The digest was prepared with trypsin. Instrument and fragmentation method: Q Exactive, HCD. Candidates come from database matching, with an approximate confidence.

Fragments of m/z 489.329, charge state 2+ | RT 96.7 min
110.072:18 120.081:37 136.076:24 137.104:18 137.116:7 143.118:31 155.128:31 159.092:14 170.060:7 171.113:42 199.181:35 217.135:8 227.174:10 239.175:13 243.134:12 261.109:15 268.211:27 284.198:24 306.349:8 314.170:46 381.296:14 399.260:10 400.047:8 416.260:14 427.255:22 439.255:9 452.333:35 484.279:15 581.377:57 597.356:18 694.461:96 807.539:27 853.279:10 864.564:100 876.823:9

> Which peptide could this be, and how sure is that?
LGLLEALLK[+8.0142] (confidence 99%)

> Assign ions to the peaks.
137.12: y1-H2O
143.12: a2
155.13: y1
171.11: b2
199.18: LL-CO internal
227.17: LL internal
243.13: LE internal
268.21: y2
284.20: b3
314.17: LEA internal
381.30: y3
427.26: LLEA internal
452.33: y4
581.38: y5
597.36: b6
694.46: y6
807.54: y7
864.56: y8